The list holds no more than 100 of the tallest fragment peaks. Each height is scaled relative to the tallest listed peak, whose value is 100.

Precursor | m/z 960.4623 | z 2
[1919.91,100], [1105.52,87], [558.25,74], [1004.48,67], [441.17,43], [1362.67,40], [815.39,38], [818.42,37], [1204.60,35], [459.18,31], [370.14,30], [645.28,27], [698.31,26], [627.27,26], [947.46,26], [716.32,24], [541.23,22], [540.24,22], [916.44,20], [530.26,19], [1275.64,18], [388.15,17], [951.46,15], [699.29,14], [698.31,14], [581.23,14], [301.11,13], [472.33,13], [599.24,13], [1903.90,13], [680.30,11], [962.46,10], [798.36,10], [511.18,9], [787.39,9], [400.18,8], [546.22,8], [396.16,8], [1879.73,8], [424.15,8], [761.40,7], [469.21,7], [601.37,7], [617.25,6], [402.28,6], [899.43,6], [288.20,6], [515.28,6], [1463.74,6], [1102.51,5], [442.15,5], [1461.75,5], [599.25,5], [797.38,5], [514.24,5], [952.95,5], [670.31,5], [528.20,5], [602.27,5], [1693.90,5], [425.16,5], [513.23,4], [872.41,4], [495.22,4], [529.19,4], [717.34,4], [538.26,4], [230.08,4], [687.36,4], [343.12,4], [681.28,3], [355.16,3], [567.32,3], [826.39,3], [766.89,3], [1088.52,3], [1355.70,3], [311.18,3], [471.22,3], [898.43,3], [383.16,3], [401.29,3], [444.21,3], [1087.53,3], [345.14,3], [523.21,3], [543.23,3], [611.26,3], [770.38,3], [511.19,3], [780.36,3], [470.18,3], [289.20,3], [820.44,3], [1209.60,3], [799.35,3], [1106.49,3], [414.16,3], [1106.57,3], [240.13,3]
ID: NDASAVSAVTGEGC[Carbamidomethyl]EALLR
Probability: 0.99
Molecular formula: C77H130N24O31S
Monoisotopic mass: 1918.9055 Da
Precursor mass error: +2.4 ppm
Matched intensity: 76%
Cleavages seen: 16 of 18
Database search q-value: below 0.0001
Protein's organism: Caulobacter vibrioides
Precursor neutral mass: 1918.910 Da
Marked peaks: 1919.91 is parent; 1105.52 is y10; 558.25 is b6; 1004.48 is y9; 441.17 is b5-H2O; 1362.67 is y13; 815.39 is b9; 818.42 is y7; 1204.60 is y11; 459.18 is b5; 370.14 is b4-H2O; 645.28 is b7; 698.31 is b8-H2O; 627.27 is b7-H2O; 947.46 is y8; 716.32 is b8; 541.23 is b6-NH3; 540.24 is b6-H2O; 916.44 is b10; 530.26 is a6; 1275.64 is y12; 388.15 is b4; 951.46 is parent-H2O++; 699.29 is b8-NH3; 301.11 is b3; 472.33 is y4; 798.36 is b9-NH3; 787.39 is a9; 761.40 is y6; 601.37 is y5; 288.20 is y2; 1102.51 is b12; 442.15 is b5-NH3; 1461.75 is y14; 797.38 is b9-H2O; 230.08 is b2; 766.89 is y15++; 898.43 is b10-H2O; 401.29 is y3; 1087.53 is y10-H2O; 345.14 is int(DASA)

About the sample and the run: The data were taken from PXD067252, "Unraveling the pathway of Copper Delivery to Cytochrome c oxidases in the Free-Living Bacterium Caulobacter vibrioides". The sample was prepared from Caulobacter vibrioides NA1000. Sample conditions: strain: NA1000; material: whole cells. The protein sample was treated with trypsin for digestion. Acquisition was done on timsTOF Pro.